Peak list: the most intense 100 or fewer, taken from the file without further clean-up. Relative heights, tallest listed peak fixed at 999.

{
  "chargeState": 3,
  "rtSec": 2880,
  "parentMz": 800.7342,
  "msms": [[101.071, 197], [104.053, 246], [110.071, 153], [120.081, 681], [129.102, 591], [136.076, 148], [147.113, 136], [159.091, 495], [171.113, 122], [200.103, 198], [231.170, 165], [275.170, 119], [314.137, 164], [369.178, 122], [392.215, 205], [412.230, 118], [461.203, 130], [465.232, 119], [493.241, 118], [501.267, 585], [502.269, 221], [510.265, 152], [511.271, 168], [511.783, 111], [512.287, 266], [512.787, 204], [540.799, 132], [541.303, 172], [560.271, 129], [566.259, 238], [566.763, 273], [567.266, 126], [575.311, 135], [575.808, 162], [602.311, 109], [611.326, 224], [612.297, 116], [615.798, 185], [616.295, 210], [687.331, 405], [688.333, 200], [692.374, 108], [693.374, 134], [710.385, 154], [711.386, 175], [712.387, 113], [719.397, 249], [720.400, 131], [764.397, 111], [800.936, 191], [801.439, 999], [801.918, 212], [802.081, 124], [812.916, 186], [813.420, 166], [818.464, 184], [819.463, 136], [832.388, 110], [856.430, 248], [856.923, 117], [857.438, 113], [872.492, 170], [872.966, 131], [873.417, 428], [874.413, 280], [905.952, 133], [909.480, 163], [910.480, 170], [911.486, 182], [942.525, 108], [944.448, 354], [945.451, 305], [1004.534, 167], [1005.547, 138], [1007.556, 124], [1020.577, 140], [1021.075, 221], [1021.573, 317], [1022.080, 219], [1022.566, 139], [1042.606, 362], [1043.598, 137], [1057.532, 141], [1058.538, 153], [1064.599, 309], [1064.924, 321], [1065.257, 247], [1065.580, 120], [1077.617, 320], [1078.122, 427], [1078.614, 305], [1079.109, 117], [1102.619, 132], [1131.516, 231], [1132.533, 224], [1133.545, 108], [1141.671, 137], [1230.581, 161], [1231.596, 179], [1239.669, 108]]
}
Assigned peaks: 147.113 -> y1 +K, 275.170 -> y2 +Q, 501.267 -> y4 +PE, 687.331 -> y6 +GE, 873.417 -> y7 +W, 944.448 -> y8 +A, 1057.532 -> y9 +L, 832.388 -> b8, 1131.516 -> b11 +PMA, 566.259 -> b11 2+, 1230.581 -> b12 +V, 615.798 -> b12 2+, 764.397 -> b15 2+ +LLA, 129.102 -> y1-H2O, 612.297 -> y5-H2O, 512.287 -> internal PMAVL, 101.071 -> immonium Q, 104.053 -> immonium M, 159.091 -> immonium W, 502.269 -> y4 isotope, 566.763 -> b11 2+ isotope, 567.266 -> b11 2+ 2nd isotope, 616.295 -> b12 2+ isotope, 688.333 -> y6 isotope, 874.413 -> y7 isotope, 945.451 -> y8 isotope, 1058.538 -> y9 isotope
Peptide call: GELEKGMSPMAVLLAWGEPEQK
Conf.: 98%
Precursor mass error: -2.4 ppm; Bonds covered: 10 of 21; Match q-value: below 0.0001; Protein match: Lipoprotein (Amuc_0897, B2UQJ5); Position in protein: 50-71; Neutral mass: 2399.181 Da
Probable second peptide in the scan: QANPVSIAQLGSAMVL/2 at m/z 799.93, with 200.103 -> b2, 231.170 -> y2, 510.265 -> b5, 710.385 -> b7, 909.480 -> b9, 1022.566 -> b10

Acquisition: The specimen is from Akkermansia muciniphila ATCC BAA-835. Proteolysis was carried out with trypsin. Acquisition details: instrument Orbitrap Exploris 480, fragmentation HCD.